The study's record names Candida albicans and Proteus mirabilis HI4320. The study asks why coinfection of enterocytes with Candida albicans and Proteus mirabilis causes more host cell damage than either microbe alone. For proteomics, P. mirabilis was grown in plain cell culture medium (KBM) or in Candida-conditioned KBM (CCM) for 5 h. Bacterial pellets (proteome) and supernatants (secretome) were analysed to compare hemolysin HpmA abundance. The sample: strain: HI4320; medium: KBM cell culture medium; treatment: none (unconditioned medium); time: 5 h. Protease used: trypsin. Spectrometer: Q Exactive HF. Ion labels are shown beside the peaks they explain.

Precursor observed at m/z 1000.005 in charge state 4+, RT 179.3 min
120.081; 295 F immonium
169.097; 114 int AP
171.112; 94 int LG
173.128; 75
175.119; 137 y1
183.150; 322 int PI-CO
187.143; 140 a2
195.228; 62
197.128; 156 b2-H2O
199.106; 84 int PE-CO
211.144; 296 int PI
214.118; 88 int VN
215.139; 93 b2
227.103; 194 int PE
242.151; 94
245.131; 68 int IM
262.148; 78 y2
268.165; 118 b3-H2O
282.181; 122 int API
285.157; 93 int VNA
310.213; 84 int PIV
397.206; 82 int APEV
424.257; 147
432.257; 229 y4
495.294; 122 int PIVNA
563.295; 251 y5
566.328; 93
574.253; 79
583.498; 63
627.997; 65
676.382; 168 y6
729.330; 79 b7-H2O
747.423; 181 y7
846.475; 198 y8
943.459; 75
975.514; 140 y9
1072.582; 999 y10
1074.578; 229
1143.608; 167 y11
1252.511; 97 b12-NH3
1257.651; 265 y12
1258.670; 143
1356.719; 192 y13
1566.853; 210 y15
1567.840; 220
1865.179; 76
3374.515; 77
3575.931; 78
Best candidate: LTASDMQGGC[Carbamidomethyl]FTISSLGGIGTTGFAPIVNAPEVAIMGLSR
Match confidence: very likely
Formula: C173H282N46O56S3
Monoisotopic mass: 3995.9795 Da
Explained intensity: 79%
Cleavages seen: 14 of 39
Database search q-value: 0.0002
Organism: Proteus mirabilis
Order not shown by the fragments: L1-T2, A3-A25, P26-I27, G37-L38